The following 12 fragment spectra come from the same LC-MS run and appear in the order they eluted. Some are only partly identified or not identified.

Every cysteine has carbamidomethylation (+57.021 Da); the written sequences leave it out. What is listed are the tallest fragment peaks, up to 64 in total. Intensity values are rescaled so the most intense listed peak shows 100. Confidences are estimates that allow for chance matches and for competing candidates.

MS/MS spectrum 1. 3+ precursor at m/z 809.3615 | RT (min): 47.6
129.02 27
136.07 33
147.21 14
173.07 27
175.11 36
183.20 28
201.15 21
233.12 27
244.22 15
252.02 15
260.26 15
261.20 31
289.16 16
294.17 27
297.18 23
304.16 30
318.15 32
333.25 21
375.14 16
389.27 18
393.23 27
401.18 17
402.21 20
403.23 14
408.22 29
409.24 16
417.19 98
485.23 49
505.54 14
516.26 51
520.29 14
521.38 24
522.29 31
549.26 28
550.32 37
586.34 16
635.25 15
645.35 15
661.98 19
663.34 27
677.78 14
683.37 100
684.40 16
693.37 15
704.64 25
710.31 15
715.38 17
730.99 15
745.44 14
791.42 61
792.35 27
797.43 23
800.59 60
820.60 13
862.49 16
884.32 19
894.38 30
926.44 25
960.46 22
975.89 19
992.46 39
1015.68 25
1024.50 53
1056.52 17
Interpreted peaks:
175.11	y1
289.16	y2
485.23	y4
586.34	y5
683.37	y6
797.43	y7
884.32	y8
926.44	y16^2
1056.52	y18^2
201.15	b2
1024.50	b9
183.20	b2-H2O
297.18	b3-H2O
173.07	a2
136.07	imm Y
684.40	y6 M+1
What it could be:
1. VTNPYMGFNHM(diox)M(ox)ASNPTPVNR	0.55
2. VTNPYM(ox)GFNHMM(diox)ASNPTPVNR	0.20
3. VTNPYM(ox)GFNHM(diox)MASNPTPVNR	0.10
Protein's organism: Salmonella phage

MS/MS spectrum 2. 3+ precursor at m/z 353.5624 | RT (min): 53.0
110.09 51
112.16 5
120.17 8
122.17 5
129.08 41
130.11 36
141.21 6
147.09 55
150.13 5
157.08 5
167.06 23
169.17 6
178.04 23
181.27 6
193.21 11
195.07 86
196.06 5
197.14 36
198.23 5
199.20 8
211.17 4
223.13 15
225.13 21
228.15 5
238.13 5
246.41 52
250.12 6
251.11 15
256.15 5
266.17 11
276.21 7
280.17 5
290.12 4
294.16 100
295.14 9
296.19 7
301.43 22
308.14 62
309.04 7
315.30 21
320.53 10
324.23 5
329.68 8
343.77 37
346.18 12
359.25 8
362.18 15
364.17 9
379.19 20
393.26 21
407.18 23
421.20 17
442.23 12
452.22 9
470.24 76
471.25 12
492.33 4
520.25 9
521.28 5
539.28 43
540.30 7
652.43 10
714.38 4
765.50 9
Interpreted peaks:
147.09	y1
359.25	y3
442.23	y4
539.28	y5
652.43	y6
765.50	y7
452.22	y8^2
320.53	y9^3
157.08	b2
294.16	b3
520.25	b5
228.15	y2-H2O
266.17	a3
379.19	a4
129.08	a2 or y1-H2O
407.18	b4 or b8^2
110.09	imm H
540.30	y5 M+1
What it could be:
1. VGHILPT(-h2o)LVK	0.90
Share of listed intensity explained: 36% | Protein's organism: Salmonella phage

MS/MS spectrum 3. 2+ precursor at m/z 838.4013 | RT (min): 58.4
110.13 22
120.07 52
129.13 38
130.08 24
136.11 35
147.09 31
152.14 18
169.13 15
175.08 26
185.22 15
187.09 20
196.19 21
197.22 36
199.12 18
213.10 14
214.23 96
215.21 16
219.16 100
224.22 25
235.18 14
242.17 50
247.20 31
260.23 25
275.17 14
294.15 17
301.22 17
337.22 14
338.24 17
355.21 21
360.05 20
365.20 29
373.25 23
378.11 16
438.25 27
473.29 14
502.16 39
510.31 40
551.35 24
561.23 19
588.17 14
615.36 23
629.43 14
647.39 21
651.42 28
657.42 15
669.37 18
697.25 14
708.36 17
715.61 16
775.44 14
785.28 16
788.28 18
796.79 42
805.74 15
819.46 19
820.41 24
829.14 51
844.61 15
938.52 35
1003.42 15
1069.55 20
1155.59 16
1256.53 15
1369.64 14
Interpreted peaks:
147.09	y1
260.23	y2
373.25	y3
510.31	y4
647.39	y5
775.44	y6
938.52	y7
1069.55	y8
657.42	y10^2
788.28	y12^2
247.20	b2
708.36	b11^2
129.13	y1-H2O
242.17	y2-H2O
355.21	y3-H2O
629.43	y5-H2O
588.17	b5-H2O
219.16	a2
829.14	p-H2O^2
110.13	imm H
120.07	imm F
136.11	imm Y
What it could be:
1. VFDDEMYQHHLIK with an M+1 precursor	0.99
Share of listed intensity explained: 43% | Protein's organism: Salmonella phage

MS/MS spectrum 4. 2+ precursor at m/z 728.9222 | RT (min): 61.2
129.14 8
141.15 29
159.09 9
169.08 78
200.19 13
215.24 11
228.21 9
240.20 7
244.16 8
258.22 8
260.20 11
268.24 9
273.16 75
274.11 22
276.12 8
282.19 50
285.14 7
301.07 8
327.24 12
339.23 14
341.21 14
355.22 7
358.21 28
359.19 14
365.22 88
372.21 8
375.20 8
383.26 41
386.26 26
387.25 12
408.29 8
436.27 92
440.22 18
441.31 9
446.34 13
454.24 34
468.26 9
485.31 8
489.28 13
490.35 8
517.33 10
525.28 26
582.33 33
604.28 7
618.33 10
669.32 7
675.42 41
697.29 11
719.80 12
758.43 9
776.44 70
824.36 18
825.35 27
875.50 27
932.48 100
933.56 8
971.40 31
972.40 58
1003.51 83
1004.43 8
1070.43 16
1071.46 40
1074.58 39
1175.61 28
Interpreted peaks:
274.11	y2
776.44	y6
875.50	y7
932.48	y8
1003.51	y9
1074.58	y10
383.26	b4
454.24	b5
525.28	b6
582.33	b7
758.43	y6-H2O
365.22	b4-H2O
436.27	b5-H2O
355.22	a4
719.80	p-H2O^2
159.09	imm W
933.56	y8 M+1
1004.43	y9 M+1
What it could be:
1. VLGIAAGVGMWKVR	0.90
Share of listed intensity explained: 45%

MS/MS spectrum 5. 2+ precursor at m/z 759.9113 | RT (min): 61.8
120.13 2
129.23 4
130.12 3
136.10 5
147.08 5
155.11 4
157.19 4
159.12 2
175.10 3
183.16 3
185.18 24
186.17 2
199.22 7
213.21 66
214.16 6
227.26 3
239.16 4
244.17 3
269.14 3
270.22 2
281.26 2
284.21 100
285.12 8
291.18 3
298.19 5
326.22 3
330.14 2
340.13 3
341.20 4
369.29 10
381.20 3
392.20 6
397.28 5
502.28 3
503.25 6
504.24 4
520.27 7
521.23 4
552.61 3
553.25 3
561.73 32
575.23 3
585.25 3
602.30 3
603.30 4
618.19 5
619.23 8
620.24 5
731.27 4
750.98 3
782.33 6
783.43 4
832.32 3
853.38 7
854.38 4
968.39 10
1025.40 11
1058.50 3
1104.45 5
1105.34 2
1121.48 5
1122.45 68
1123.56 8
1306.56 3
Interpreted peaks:
147.08	y1
291.18	y3
392.20	y4
520.27	y5
619.23	y6
782.33	y7
853.38	y8
968.39	y9
1025.40	y10
1122.45	y11
561.73	y11^2
1306.56	y13
213.21	b2
284.21	b3
397.28	b4
502.28	y5-H2O
503.25	y5-NH3
602.30	y6-NH3
1104.45	y11-H2O
185.18	a2
369.29	a4
750.98	p-H2O^2
136.10	imm Y
854.38	y8 M+1
1105.34	y11-H2O M+1
1123.56	y11 M+1
What it could be:
1. VLALPGN(deam)AYVQTGSK	0.85
2. VLALPGNAYVQ(deam)TGSK	0.10
Share of listed intensity explained: 75% | Protein's organism: Salmonella phage

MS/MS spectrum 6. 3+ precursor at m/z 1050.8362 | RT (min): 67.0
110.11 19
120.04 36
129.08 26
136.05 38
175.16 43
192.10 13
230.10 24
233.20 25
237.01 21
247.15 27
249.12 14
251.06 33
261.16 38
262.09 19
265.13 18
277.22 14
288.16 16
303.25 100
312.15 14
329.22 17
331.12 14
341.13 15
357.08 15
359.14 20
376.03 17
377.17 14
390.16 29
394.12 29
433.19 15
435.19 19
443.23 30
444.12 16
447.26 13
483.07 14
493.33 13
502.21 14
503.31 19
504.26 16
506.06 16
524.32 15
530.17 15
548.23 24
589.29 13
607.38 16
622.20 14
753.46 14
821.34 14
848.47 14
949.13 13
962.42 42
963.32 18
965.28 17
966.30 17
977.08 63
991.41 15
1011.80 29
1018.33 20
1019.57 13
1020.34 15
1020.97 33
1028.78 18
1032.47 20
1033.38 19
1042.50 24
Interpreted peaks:
175.16	y1
303.25	y2
622.20	y5
848.47	y7
962.42	y9
977.08	y18^2
1020.97	y19^2
265.13	b2
483.07	b4
247.15	b2-H2O
394.12	b3-H2O
110.11	imm H
120.04	imm F
136.05	imm Y
963.32	y9 M+1
What it could be:
1. YTFAGETVQLSPSQGENQLHGGPEGFDKR with an M+1 precursor	0.85
Share of listed intensity explained: 36%

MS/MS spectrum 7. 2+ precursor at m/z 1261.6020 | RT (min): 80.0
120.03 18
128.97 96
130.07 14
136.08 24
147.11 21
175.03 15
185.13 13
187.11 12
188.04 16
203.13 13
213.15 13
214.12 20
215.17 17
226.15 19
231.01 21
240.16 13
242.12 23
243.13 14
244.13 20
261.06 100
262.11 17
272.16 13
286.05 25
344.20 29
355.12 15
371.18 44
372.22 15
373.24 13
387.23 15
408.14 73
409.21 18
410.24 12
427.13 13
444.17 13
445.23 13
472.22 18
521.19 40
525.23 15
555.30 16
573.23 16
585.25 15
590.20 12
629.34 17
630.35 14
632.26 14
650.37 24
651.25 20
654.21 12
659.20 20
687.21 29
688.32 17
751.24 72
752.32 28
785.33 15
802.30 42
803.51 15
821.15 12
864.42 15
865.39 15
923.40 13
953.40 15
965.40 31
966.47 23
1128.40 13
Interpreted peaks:
147.11	y1
261.06	y2
408.14	y3
521.19	y4
650.37	y5
751.24	y6
864.42	y7
965.40	y8
1128.40	y9
242.12	b2
371.18	b3
472.22	b4
573.23	b5
687.21	b6
802.30	b7
128.97	y1-H2O
632.26	y5-H2O
555.30	b5-H2O
785.33	b7-NH3
214.12	a2
444.17	a4
659.20	a6
120.03	imm F
136.08	imm Y
372.22	b3 M+1
409.21	y3 M+1
752.32	y6 M+1
966.47	y8 M+1
What it could be:
1. LKETTNN(deam)GQEDYYTITELFNK	0.85
2. LKETTN(deam)NGQEDYYTITELFNK	0.10
Share of listed intensity explained: 61% | Protein's organism: Salmonella phage

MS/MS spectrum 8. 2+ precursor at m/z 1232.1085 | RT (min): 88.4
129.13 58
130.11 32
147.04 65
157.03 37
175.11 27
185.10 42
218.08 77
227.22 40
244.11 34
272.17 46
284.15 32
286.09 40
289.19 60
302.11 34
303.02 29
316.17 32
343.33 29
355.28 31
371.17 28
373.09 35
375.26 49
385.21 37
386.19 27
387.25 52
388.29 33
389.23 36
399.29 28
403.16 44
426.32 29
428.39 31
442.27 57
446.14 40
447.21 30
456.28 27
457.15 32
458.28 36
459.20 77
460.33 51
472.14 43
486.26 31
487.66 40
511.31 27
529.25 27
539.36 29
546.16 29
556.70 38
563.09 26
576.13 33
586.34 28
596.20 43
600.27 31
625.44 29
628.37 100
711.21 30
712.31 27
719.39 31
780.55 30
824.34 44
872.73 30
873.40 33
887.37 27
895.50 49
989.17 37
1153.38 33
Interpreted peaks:
147.04	y1
218.08	y2
289.19	y3
459.20	y5
719.39	y7
185.10	b2
272.17	b3
387.25	b4
486.26	b5
371.17	y4-NH3
539.36	b6-H2O
157.03	a2
244.11	a3
529.25	a6
What it could be:
1. AISDVADQQ(deam)SHLSFDEFLAVAAK	0.50
2. AISDVADQ(deam)QSHLSFDEFLAVAAK	0.40

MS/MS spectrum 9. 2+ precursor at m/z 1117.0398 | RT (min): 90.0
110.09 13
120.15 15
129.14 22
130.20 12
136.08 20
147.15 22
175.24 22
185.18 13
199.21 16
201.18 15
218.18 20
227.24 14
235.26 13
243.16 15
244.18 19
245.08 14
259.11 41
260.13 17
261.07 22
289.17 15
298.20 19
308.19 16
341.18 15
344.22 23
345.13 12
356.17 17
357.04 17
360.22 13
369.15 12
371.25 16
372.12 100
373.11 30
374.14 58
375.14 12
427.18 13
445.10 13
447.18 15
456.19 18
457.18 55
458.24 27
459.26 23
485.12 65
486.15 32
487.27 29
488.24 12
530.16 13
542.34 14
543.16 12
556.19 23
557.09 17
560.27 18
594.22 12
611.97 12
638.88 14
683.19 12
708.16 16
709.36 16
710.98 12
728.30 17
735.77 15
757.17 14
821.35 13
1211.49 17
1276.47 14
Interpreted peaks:
147.15	y1
218.18	y2
289.17	y3
360.22	y4
594.22	y6
821.35	y8
261.07	b2
374.14	b3
487.27	b4
129.14	y1-H2O
201.18	y2-NH3
243.16	b2-H2O
356.17	b3-H2O
375.14	b3 M+1
488.24	b4 M+1
What it could be:
1. EMLIADGIDPN(deam)ELLNSM(ox)AAAK	0.75
2. EMLIADGIDPNELLN(deam)SM(ox)AAAK	0.10

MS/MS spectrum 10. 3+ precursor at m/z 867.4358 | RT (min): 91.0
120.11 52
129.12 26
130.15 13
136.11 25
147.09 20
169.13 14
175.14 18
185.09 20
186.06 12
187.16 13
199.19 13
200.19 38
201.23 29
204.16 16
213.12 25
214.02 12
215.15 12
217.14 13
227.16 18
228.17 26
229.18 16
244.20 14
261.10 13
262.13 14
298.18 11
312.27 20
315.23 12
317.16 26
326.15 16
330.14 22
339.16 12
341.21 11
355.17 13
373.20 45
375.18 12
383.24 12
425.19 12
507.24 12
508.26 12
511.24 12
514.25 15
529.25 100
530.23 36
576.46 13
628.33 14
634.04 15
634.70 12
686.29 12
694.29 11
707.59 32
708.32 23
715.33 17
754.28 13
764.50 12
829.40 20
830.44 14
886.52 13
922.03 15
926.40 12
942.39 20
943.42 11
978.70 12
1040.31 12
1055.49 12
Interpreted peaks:
147.09	y1
204.16	y2
317.16	y3
529.25	y5
628.33	y6
715.33	y7
829.40	y8
942.39	y9
1055.49	y10
754.28	b7
634.70	b12^2
707.59	b13^2
886.52	b16^2
511.24	y5-H2O
120.11	imm F
530.23	y5 M+1
What it could be:
1. N(deam)IMEAHGLTNANFMIINSVPDLGK	0.45
2. NIMEAHGLTNAN(deam)FMIINSVPDLGK	0.25
3. NIMEAHGLTN(deam)ANFMIINSVPDLGK	0.15
Protein's organism: Salmonella phage

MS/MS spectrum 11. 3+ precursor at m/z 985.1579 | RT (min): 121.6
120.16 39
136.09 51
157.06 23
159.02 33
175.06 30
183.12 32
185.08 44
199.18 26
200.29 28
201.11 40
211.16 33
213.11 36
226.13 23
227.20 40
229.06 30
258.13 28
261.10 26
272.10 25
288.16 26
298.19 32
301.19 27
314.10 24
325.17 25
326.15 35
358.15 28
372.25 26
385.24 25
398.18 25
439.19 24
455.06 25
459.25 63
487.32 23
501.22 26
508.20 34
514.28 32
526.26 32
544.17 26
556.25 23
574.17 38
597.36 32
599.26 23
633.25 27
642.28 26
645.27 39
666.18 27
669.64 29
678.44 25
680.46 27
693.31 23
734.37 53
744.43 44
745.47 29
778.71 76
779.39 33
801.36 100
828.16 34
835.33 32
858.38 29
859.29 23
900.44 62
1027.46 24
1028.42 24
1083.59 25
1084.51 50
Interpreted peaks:
175.06	y1
459.25	y5
574.17	y6
645.27	y7
744.43	y8
801.36	y9
900.44	y10
1084.51	y12
157.06	b2
301.19	b4
372.25	b5
666.18	b7
778.71	b15^2
835.33	b16^2
314.10	y3-NH3
385.24	y4-NH3
556.25	y6-H2O
226.13	b3-H2O
501.22	b6-H2O
1027.46	b10 or b20^2
120.16	imm F
136.09	imm Y
What it could be:
1. VGSGAFM(ox)PTYELSEALAEAIVGVAN(deam)GAGVR	0.90
Share of listed intensity explained: 41%

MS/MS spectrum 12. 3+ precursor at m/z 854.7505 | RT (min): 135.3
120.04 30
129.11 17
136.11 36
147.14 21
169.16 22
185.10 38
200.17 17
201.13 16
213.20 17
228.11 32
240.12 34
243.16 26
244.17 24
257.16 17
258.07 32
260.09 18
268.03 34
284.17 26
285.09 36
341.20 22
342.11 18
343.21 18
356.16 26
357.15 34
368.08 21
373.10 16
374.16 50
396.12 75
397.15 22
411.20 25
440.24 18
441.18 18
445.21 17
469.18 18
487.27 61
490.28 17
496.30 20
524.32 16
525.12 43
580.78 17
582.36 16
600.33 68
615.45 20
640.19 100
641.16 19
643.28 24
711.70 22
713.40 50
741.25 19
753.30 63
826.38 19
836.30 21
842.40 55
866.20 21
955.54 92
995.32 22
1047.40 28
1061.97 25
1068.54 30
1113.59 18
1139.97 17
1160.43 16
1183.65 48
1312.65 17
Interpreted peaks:
147.14	y1
260.09	y2
374.16	y3
445.21	y4
228.11	b2
525.12	b5
640.19	b6
129.11	y1-H2O
243.16	y2-NH3
356.16	y3-H2O
411.20	b4-NH3
200.17	a2
136.11	imm Y
641.16	b6 M+1
What it could be:
1. INSLPDDTLICCAHEYTLANIK with an M+1 precursor	0.55

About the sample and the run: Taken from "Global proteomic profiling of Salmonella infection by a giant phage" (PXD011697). Sample: Salmonella phage SPN3US. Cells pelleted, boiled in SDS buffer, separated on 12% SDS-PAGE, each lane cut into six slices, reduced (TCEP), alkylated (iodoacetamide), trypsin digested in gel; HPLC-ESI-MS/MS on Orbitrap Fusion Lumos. The sample: material: cells; medium: M9CA medium with glucose. Proteins were cut into peptides with trypsin. Instrument of acquisition: Orbitrap Fusion Lumos. Low-resolution MS/MS; allow 0.5 m/z on fragment masses.